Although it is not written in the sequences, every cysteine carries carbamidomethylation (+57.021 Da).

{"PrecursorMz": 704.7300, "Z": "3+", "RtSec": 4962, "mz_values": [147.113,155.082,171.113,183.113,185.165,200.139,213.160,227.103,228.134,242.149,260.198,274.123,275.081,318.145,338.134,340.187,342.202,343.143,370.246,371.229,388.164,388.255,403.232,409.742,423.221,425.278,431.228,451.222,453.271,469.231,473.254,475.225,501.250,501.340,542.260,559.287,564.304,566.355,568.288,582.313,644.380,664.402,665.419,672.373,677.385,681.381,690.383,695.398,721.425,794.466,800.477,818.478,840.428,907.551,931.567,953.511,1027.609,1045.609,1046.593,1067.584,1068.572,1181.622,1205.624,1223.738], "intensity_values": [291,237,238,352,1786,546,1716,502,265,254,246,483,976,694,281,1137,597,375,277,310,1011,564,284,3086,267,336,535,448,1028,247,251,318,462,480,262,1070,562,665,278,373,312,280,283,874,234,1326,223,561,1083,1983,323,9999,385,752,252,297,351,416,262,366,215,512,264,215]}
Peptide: LVEPELILCNIPGYLQLK - 0.99
PTMs: only the fixed ones
Elemental formula: C98H162N22O27S
Calculated mass: 2111.1700 Da
Intensity explained: 82%
Bond coverage: 14 of 17
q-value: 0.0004
Organism: Psylliodes chrysocephalus
Order not shown by the fragments: L1-V2, P4-L6
Peak assignments: y7 (818.478), y7++ (409.742), b7 (794.466), a2 (185.165), b2 (213.160), b6 (681.381), internal-PEL (340.187), y6 (721.425), internal-PGYLQ (559.287), internal-PELI (453.271), internal-LCN (388.164), internal-CN (275.081), internal-PGYLQL (672.373), b8 (907.551), internal-PGY (318.145), internal-PELIL (566.355), b3 (342.202), y3 (388.255), internal-NI-CO (200.139), internal-IPGY (431.228), b10 (1181.622), internal-EP (227.103), internal-LC (274.123), y4 (501.340), internal-ILCN (501.250), y9 (1045.609), b9 (1067.584), y3-NH3 (371.229), y1 (147.113), y5 (664.402), y3-H2O (370.246), internal-NI (228.134), y10 (1205.624), internal-LQ (242.149), y8 (931.567), internal-EPEL (469.231), y2 (260.198), internal-PG (155.082)

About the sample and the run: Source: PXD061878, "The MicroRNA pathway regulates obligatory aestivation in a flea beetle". Sample source (organism): Psylliodes chrysocephalus. Experimental condition: material: whole body, adult females (pool of 4). Protein digestion was performed with trypsin. MS/MS on Q Exactive, fragmentation by HCD.